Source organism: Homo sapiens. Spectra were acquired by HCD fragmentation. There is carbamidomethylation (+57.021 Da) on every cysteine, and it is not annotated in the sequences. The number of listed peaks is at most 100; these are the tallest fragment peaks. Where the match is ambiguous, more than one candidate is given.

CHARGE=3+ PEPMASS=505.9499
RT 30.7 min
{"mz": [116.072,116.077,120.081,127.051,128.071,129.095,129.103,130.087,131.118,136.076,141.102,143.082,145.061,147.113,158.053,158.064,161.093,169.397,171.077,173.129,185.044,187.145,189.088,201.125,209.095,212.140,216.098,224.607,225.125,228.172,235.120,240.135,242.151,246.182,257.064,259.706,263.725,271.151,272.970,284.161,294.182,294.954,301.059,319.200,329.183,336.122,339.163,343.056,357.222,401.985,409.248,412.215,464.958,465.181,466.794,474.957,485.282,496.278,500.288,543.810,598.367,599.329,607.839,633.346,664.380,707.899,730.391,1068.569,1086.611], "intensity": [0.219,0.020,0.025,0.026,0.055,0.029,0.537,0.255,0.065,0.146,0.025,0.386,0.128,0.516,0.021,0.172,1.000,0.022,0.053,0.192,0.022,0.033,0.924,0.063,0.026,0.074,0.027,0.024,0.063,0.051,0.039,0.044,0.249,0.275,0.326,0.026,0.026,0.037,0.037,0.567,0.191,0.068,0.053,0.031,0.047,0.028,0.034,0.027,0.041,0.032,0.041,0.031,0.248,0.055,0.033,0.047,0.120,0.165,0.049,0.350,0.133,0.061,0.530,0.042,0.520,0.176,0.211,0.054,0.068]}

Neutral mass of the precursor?
From (m/z − 1.00728) × 3 we get 1514.828 Da.

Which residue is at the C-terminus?
Lysine, K.

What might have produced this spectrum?
TSIQSLRPHSYVK
Assignment confidence: 99%

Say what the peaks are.
129.103 is y_1-H2O, 130.087 is y_1-NH3, 136.076 is Imm-Y, 147.113 is y_1, 161.093 is a_2, 171.077 is b_2-H2O, 173.129 is SI-CO internal, 189.088 is b_2, 201.125 is SI internal, 216.098 is QS internal, 228.172 is y_2-H2O, 235.120 is PH internal, 242.151 is IQ internal, 246.182 is y_2, 284.161 is b_3-H2O, 329.183 is SIQ internal, 409.248 is y_3, 485.282 is QSLR internal, 496.278 is y_4, 500.288 is y_8++, 543.810 is y_9++, 599.329 is y_10-NH3++, 607.839 is y_10++, 664.380 is y_11++, 707.899 is y_12++, 730.391 is y_6, 1086.611 is y_9